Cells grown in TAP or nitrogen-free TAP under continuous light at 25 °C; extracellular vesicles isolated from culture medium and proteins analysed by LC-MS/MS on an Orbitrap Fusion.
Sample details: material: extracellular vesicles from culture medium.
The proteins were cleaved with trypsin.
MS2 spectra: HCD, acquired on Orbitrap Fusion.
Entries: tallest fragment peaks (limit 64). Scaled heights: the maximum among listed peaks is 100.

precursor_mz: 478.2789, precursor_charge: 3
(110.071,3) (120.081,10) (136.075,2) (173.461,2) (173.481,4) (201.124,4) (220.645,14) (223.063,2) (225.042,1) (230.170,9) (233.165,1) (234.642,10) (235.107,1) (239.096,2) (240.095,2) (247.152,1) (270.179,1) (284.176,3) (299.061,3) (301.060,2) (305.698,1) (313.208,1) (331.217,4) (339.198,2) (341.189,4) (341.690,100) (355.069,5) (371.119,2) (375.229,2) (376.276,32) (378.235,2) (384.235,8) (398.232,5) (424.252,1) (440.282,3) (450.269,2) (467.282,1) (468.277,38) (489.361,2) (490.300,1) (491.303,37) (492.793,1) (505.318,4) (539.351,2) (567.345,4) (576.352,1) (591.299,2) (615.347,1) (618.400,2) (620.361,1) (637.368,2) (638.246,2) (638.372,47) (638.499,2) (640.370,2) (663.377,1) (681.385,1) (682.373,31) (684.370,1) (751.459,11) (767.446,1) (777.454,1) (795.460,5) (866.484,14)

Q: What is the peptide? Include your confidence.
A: [+229.1629]-THVDIFDK[+229.1629]
Reliability: near certain, 99%
Close rivals: nothing close

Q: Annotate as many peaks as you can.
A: y1+ (376.28) | y2+ (491.30) | y3+ (638.37) | y4+ (751.46) | y5+ (866.48) | b1+ (331.22) | b2+ (468.28) | b2++ (234.64) | b3+ (567.35) | b3++ (284.18) | b4+ (682.37) | b4++ (341.69) | b5+ (795.46) | b5++ (398.23) | y3-H2O+ (620.36) | b2-H2O+ (450.27) | b5-H2O+ (777.45) | a2+ (440.28) | a3+ (539.35) | imm(H) (110.07) | imm(F) (120.08) | whole tag (230.17)

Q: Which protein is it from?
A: Uridine 5'-monophosphate synthase (CHLRE_01g048950v5, A0A2K3E7W9), residues 313 to 320.

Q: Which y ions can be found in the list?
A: y1, y2, y3, y4 and y5.

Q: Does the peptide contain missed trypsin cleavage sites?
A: Count: 0.

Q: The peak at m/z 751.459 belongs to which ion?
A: The peak at m/z 751.459 is y4+: the last 4 residues (IFDK), charge 1+.